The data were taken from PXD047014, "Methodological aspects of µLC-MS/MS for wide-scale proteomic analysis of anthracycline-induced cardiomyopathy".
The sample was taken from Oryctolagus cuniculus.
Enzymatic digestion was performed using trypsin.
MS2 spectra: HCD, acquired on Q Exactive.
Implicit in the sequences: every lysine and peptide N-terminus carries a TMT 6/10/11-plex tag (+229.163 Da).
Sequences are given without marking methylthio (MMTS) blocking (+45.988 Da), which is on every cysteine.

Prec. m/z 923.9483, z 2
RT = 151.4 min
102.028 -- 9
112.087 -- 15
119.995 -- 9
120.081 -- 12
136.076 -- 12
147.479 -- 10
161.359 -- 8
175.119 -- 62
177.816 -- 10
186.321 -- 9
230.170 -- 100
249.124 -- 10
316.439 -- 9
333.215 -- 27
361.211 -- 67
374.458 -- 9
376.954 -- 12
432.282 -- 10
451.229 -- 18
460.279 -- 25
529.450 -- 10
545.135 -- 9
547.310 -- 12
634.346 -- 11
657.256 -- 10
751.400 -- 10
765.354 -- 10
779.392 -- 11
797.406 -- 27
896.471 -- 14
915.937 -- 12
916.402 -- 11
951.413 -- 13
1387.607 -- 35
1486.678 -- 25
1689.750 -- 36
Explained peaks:
112.087  immonium R-NH3
120.081  immonium F
136.076  immonium Y
175.119  y1
230.170  cleaved tag
333.215  a1
361.211  b1
432.282  a2
451.229  y3
460.279  b2
547.310  b3
634.346  b4
765.354  y6
779.392  b5-H2O
797.406  b5
896.471  b6
951.413  y8
1387.607  y12
1486.678  y13
Candidate: MVSSYVGENAEFER
Estimated probability: 99%
Theoretical neutral mass: 1845.8770 Da
Precursor mass error: +2.7 ppm
Cleavages seen: 9 of 13
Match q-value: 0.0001
Source protein: Succinyl-CoA:3-ketoacid-coenzyme A transferase (OXCT1, A0A5F9D0E7)
Location: 111-124
Order taken from the database: G7-E8, N9-E11, F12-E13